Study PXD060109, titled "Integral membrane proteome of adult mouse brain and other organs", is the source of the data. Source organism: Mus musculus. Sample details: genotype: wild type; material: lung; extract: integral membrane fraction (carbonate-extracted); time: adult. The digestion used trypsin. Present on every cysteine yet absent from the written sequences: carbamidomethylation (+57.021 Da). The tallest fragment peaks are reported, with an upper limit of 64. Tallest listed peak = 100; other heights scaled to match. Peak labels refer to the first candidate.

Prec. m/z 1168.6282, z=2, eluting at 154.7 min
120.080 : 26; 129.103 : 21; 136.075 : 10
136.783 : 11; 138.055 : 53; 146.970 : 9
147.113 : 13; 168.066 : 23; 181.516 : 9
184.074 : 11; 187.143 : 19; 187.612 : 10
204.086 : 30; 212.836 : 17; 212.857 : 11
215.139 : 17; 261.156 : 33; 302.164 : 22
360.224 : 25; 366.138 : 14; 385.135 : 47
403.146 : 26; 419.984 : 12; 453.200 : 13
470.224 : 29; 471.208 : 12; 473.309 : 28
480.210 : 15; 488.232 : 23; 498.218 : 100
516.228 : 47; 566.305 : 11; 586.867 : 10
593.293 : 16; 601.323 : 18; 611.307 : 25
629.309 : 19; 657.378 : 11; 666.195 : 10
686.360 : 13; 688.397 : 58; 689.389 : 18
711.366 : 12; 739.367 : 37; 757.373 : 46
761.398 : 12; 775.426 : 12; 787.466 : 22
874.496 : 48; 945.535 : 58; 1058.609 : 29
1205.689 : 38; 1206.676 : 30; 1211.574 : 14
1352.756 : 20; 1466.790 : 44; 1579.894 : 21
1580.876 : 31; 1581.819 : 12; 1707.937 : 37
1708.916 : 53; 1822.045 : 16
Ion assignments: 147.113 [y1 +K]; 261.156 [y2 +N]; 360.224 [y3 +V]; 473.309 [y4 +L]; 688.397 [y6 +NT]; 787.466 [y7 +V]; 874.496 [y8 +S]; 945.535 [y9 +A]; 1058.609 [y10 +I]; 1205.689 [y11 +F]; 1352.756 [y12 +F]; 1466.790 [y13 +N]; 1579.894 [y14 +I]; 1707.937 [y16 +GA]; 403.146 [b4]; 516.228 [b5 +L]; 629.309 [b6 +L]; 757.373 [b8 +GA]; 129.103 [y1-H2O]; 385.135 [b4-H2O]; 498.218 [b5-H2O]; 611.307 [b6-H2O]; 739.367 [b8-H2O]; 488.232 [a5]; 601.323 [a6]; 187.143 [int. TL-CO]; 215.139 [int. TL]; 120.080 [imm F]
Proposed sequence: N[Deamidated]GETLLGAINFFIASVNTLVNK, 0.99
Modifications: deamidation on N1
Calculated mass: 2335.2424 Da
Precursor mass error: -0.2 ppm
Intensity explained: 61%
Bond coverage: 16 of 21
Neutral mass: 2335.242 Da
Residues the ladder does not order: N1-T4, G7-A8, N17-T18